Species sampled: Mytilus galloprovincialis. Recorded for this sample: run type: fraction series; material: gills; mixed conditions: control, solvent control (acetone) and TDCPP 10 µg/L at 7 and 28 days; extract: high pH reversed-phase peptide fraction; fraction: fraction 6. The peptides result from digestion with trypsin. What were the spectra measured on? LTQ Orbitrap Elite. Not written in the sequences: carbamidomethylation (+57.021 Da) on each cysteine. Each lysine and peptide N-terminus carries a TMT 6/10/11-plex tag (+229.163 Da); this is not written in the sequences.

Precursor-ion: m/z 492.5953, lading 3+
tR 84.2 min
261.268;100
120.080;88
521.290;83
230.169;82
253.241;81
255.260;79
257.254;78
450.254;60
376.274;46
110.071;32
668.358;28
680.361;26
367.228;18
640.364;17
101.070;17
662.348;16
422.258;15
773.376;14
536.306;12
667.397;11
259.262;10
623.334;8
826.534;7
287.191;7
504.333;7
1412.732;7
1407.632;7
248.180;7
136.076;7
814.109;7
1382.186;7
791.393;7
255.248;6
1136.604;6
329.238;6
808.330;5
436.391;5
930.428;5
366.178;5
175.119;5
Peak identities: 101.070 = imm. Q | 120.080 = imm. F | 136.076 = imm. Y | 230.169 = intact tag | 287.191 = b1 | 376.274 = y1 | 422.258 = a2 | 450.254 = b2 | 521.290 = b3 | 536.306 = y2 | 623.334 = y3 | 640.364 = a4 | 662.348 = y4-18 | 668.358 = b4 | 680.361 = y4 | 791.393 = y5-17
Rank 1: GYAFQGSCK
Probability: 99%
Lower-ranked matches: nothing close
Monoisotopic mass: 1474.7644 Da
Precursor mass error: -0.2 ppm
Explained intensity: 50%
Bond coverage: 8 of 8
Organism: Mytilus galloprovincialis
Measured neutral mass: 1474.764 Da